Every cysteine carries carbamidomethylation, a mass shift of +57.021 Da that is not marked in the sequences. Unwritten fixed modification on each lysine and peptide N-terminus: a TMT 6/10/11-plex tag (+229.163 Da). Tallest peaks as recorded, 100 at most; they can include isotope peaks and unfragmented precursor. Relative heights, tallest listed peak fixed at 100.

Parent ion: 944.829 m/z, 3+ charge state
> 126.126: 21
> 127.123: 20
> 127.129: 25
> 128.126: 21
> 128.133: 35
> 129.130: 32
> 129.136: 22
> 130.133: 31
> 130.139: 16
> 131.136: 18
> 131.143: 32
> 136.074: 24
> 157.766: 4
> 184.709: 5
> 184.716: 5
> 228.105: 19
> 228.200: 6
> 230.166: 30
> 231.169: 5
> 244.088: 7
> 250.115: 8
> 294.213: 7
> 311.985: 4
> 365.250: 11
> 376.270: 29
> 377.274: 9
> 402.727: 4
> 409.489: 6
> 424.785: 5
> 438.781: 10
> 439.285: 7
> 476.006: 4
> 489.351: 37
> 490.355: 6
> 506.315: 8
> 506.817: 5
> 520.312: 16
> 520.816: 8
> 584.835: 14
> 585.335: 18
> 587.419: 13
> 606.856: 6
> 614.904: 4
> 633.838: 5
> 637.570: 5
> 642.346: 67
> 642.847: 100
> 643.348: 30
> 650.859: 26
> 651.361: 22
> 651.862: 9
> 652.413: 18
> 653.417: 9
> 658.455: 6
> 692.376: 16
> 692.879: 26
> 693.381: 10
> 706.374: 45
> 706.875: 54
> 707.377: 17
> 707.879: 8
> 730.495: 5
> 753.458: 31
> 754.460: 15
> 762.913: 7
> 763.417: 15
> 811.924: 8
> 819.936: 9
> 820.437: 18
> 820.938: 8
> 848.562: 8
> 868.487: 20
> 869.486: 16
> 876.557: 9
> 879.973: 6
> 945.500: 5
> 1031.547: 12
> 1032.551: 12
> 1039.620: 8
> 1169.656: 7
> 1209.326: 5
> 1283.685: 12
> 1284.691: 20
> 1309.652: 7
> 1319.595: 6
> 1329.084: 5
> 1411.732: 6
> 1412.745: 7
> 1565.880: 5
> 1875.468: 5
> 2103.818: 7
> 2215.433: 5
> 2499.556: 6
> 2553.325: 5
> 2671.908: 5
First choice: KAAFYEDQINYYDTYIK
Confidence in the match: almost certain, 99%
PTMs: only the fixed ones
Elemental formula: C125[13C]12H201N24[15N]3O37
Cleavages seen: 16 of 16
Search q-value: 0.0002
Source protein: Ras GTPase-activating-like protein IQGAP2 (Iqgap2, Q3UQ44)
Protein's organism: Mus musculus
Measured neutral mass: 2831.465 Da
Order not shown by the fragments: none
Fragment annotation: 126.126 [reporter], 127.123 [reporter], 127.129 [reporter], 128.126 [reporter], 128.133 [reporter], 129.130 [reporter], 129.136 [reporter], 130.133 [reporter], 130.139 [reporter], 131.136 [reporter], 131.143 [reporter], 136.074 [imm Y], 230.166 [tag ion], 231.169 [tag ion isotope], 244.088 [int(DQ)], 294.213 [b1^2], 365.250 [b3^2], 376.270 [y1], 377.274 [y1 isotope], 438.781 [b4^2], 439.285 [b4^2 isotope], 489.351 [y2], 490.355 [y2 isotope], 520.312 [b5^2], 520.816 [b5^2 isotope], 584.835 [b6^2], 585.335 [b6^2 isotope], 587.419 [b1], 633.838 [b7-NH3^2], 642.346 [b7^2], 642.847 [b7^2 isotope], 643.348 [b7^2 2nd isotope], 652.413 [y3], 653.417 [y3 isotope], 658.455 [b2], 706.374 [b8^2], 706.875 [b8^2 isotope], 707.377 [b8^2 2nd isotope], 707.879 [b8^2 3rd isotope], 753.458 [y4], 754.460 [y4 isotope], 762.913 [b9^2], 819.936 [b10^2], 848.562 [a4], 868.487 [y5], 869.486 [y5 isotope], 876.557 [b4], 1031.547 [y6], 1032.551 [y6 isotope], 1039.620 [b5], 1283.685 [b7], 1411.732 [b8], 1412.745 [b8 isotope]

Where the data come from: The material is from Mus musculus. Protease for the digest: trypsin. Spectra were acquired by HCD fragmentation; the instrument was Orbitrap Exploris 240.